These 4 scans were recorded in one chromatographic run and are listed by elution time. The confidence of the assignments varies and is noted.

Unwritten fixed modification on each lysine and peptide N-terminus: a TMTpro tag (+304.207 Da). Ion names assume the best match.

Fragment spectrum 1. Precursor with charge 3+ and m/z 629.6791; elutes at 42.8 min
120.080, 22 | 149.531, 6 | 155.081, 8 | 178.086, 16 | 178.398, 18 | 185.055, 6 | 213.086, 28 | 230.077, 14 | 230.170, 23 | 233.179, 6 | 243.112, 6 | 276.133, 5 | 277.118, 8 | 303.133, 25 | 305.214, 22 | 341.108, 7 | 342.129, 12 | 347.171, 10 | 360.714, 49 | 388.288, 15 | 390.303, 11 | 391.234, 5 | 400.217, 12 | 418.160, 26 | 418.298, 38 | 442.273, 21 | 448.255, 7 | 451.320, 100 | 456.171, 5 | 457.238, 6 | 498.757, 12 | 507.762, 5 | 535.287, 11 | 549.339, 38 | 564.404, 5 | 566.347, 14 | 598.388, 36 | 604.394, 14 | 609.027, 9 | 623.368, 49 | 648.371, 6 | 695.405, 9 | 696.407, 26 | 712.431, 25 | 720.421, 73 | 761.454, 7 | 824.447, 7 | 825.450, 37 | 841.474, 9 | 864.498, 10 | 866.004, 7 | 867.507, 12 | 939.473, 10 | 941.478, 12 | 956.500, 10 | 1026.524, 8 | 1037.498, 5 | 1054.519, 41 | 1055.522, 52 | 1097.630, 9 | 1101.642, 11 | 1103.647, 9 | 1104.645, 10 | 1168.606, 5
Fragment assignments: 451.320 = y1+ +K; 566.347 = y2+ +D; 623.368 = y3+ +G; 720.421 = y4+ +P; 360.714 = y4++; 418.298 = b1+ +I; 549.339 = b2+ +M; 696.407 = b3+ +F; 825.450 = b4+ +E; 1054.519 = b6+ +NN(+0.98); 1037.498 = b6-NH3+; 390.303 = a1+; 1026.524 = a6+; 155.081 = int. PG; 230.077 = int. NN(+0.98); 277.118 = int. FE; 120.080 = immonium F; 305.214 = cleaved tag; 1055.522 = b6+ 13C
Possible sequences: {"IMFENN(+0.98)IPGDK": "70%", "IMFEN(+0.98)NIPGDK": "20%"}
Neutral mass: 1886.015 Da

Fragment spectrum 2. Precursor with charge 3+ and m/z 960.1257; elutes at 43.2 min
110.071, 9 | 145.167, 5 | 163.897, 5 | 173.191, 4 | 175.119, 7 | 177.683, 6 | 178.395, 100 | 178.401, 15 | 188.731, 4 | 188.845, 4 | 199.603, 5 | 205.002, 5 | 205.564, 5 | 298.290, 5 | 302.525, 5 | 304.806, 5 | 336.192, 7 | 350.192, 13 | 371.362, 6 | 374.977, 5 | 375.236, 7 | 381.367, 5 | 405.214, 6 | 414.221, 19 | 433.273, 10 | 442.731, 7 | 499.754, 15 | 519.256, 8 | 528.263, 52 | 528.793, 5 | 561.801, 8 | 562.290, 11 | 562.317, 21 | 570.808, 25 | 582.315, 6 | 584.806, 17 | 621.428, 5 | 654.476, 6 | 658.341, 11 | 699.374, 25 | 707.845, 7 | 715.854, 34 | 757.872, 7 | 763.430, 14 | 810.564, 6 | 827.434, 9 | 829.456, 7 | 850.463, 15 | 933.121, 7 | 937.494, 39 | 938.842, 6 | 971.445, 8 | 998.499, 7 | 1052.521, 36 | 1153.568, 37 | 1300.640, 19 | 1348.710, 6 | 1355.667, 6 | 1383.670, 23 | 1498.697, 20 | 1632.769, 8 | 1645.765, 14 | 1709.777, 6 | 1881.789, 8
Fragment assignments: 175.119 = y1+ +R; 375.236 = y3+ +LS; 763.430 = y7+; 850.463 = y8+ +S; 937.494 = y9+ +S; 1052.521 = y10+ +D; 1153.568 = y11+ +T; 1300.640 = y12+ +F; 1709.777 = y15+ +FDM(+15.99); 433.273 = b1+ +Q; 562.317 = b2+ +E; 699.374 = b3+ +H; 350.192 = b3++; 827.434 = b4+ +Q; 414.221 = b4++; 442.731 = b5++ +G; 998.499 = b6+ +N; 499.754 = b6++; 528.263 = b7++ +G; 584.806 = b8++ +L; 658.341 = b9++ +F; 715.854 = b10++ +D; 1383.670 = y13-CH4SO+; 1498.697 = y14-CH4SO+; 1645.765 = y15-CH4SO+; 405.214 = b4-H2O++; 519.256 = b7-H2O++; 110.071 = immonium H
Possible sequences: {"QEHQGNGLFDM(+15.99)FTDSSSISTLSR as its M+1 isotope": "99%"}
Formula: C115[13C]7H190N32[15N]2O44S
Bonds covered: 18 of 22
Neutral mass: 2877.355 Da (M+1 peak)
Order not shown by the fragments: S17-T20, L21-S22

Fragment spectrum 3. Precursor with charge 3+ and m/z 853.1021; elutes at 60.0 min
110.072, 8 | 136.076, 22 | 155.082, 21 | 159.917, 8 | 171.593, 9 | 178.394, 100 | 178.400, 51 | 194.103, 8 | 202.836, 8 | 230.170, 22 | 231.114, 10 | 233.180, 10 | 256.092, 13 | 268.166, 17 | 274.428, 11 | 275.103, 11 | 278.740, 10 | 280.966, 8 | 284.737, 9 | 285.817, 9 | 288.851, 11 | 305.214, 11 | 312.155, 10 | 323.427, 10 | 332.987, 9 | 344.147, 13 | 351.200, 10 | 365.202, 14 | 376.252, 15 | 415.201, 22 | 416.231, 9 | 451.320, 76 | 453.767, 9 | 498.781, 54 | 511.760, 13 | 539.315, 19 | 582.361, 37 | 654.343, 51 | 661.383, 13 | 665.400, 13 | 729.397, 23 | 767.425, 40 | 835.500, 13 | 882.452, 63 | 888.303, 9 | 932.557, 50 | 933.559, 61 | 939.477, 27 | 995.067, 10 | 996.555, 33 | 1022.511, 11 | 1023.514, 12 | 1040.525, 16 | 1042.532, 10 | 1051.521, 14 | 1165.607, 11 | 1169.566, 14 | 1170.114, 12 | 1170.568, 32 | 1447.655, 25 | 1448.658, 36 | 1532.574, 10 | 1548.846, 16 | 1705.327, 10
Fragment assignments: 451.320 = y1+ +K; 582.361 = y2+ +M; 729.397 = y3+ +M(+15.99); 365.202 = y3++; 996.555 = y6+ +PGL; 498.781 = y6++; 376.252 = b1+ +A; 539.315 = b2+ +Y; 654.343 = b3+ +D; 767.425 = b4+ +L; 882.452 = b5+ +D; 939.477 = b6+ +G; 1040.525 = b7+ +T; 1169.566 = b8+ +E; 1447.655 = b10+ +YD; 665.400 = y3-CH4SO+; 835.500 = y5-CH4SO+; 932.557 = y6-CH4SO+; 1022.511 = b7-H2O+; 155.082 = int. PG; 268.166 = int. IPG; 344.147 = int. DLD; 415.201 = int. PGLM(+15.99); 136.076 = immonium Y; 305.214 = cleaved tag; 933.559 = y6-CH4SO+ 13C; 1023.514 = b7-H2O+ 13C; 1170.568 = b8+ 13C; 1448.658 = b10+ 13C
Possible sequences: {"AYDLDGTEYDIPGLM(+15.99)MK as its M+1 isotope": "99%"}
Formula: C101[13C]14H180N20[15N]4O36S2
Bonds covered: 13 of 16
Neutral mass: 2556.284 Da (M+1 peak)
Order not shown by the fragments: Y9-D10, P12-L14

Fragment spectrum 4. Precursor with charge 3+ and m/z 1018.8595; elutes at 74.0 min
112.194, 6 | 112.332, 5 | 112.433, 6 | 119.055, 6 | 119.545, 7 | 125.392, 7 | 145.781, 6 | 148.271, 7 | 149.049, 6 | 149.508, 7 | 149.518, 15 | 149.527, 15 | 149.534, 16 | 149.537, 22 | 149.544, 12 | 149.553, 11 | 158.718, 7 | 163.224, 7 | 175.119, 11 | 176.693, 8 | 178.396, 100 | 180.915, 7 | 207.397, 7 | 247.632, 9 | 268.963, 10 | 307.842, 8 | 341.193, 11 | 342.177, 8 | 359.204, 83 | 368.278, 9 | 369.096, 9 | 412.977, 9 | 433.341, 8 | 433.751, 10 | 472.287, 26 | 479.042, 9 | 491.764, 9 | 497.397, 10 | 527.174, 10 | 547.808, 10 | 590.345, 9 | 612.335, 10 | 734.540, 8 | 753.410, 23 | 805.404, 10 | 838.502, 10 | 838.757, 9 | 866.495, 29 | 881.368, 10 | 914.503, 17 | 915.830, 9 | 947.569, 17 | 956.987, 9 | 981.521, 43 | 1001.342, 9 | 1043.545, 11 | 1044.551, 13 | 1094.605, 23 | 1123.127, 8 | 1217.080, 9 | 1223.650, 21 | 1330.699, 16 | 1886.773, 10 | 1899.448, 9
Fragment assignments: 175.119 = y1+ +R; 359.204 = y3+ +PS; 472.287 = y4+ +I; 914.503 = y9+; 1043.545 = y10+ +E; 1330.699 = y13+ +SSL; 590.345 = b3+ +GVE; 753.410 = b4+ +Y; 866.495 = b5+ +L; 981.521 = b6+ +D; 1094.605 = b7+ +L; 1223.650 = b8+ +E; 341.193 = y3-H2O+; 342.177 = y3-NH3+; 838.502 = a5+; 1044.551 = y10+ 13C
Possible sequences: {"GVEYLDLEEEQLSSLEGSQGLIPSR as its M+2 isotope": "98%"}
Formula: C126[13C]7H215N31[15N]2O48
Bonds covered: 12 of 24
Neutral mass: 3053.557 Da (M+2 peak)
Order not shown by the fragments: G1-E3, E9-L12, S13-L15, G17-L21, P23-S24

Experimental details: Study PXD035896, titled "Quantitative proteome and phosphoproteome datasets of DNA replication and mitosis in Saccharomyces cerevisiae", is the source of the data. Organism: Saccharomyces cerevisiae. Sample conditions: strain: W303; material: cells; genotype: wild type; medium: YEPD (yeast extract, peptone, glucose); method: TMT isobaric labelling. Enzyme used for proteolysis: trypsin. Fragmented by HCD.